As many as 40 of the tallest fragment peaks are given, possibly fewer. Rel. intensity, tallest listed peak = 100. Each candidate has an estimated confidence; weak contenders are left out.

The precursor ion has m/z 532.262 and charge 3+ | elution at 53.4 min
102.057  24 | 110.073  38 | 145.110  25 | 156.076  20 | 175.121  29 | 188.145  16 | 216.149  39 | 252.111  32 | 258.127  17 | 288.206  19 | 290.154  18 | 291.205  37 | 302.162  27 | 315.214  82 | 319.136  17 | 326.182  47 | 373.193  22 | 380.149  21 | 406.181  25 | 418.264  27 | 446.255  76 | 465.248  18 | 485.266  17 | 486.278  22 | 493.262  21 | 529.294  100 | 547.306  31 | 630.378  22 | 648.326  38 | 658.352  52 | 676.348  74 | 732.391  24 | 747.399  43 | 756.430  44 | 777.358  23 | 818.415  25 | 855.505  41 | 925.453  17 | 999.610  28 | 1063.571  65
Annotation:
  529.294 b4-H2O
  315.214 b2
  446.255 b3
  676.348 b5
  326.182 y3
  216.149 b1
  648.326 y7
  110.073 imm(H)
  252.111 int. GHG
  547.306 b4
  418.264 a3
  145.110 cleaved tag
  818.415 b7
  777.358 y8
  156.076 y1
Top hit: (itraq4)-AVMTEAAEGAGHGLH (confident, 99%)
Modified residues: an iTRAQ 4-plex tag on the N-terminus | Calculated monoisotopic mass: 1593.7691 Da | Backbone bonds with an ion: 9 of 14 | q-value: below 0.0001 | Organism: Acidithiobacillus ferrooxidans | Neutral mass: 1593.764 Da

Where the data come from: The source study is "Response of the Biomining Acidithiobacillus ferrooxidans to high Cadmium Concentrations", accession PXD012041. The sample analysed here came from Acidithiobacillus ferrooxidans ATCC 53993. Sample conditions: strain: ATCC 53993; material: cells; itraq mix: control (114), adapted to 100 mM CdSO4 (115), 60 min shock in 75 mM CdSO4 (116). Digestion was done with trypsin. Note that the instrument was TripleTOF 5600.